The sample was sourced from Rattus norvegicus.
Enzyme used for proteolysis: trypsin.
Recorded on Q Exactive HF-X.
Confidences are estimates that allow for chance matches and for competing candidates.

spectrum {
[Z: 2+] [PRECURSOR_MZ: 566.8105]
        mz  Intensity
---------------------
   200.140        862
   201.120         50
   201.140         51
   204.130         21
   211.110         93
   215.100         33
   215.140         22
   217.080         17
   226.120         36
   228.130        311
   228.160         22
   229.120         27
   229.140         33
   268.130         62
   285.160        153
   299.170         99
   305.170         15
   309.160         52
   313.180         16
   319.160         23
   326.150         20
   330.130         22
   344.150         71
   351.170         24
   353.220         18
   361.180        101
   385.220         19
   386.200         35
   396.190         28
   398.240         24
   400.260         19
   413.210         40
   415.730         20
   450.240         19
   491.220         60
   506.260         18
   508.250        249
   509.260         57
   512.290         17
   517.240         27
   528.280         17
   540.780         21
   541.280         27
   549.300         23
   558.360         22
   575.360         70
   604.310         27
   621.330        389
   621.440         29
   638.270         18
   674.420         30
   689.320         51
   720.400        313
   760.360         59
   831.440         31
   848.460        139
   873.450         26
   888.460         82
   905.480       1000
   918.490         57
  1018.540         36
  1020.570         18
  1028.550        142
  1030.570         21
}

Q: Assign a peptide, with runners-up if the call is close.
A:
1) NLGQVLFGER - very high

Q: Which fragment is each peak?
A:
905.480,y8+
200.140,a2+
621.330,y5+
720.400,y6+
228.130,b2+
508.250,y4+
285.160,b3+
848.460,y7+
361.180,y3+
299.170,int. LGQ
211.110,b2-NH3+
888.460,y8-NH3+
344.150,y3-NH3+
268.130,b3-NH3+
491.220,y4-NH3+
413.210,b4+
831.440,y7-NH3+
396.190,b4-NH3+
604.310,y5-NH3+
398.240,int. LGQV
415.730,y7-H2O++
385.220,a4+
512.290,b5+

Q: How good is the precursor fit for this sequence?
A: With a calculated m/z of 566.8091, the error comes to +2.5 ppm.

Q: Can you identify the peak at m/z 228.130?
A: m/z 228.130 is assigned as b2+, that is, the first 2 residues (NL), charge 1+.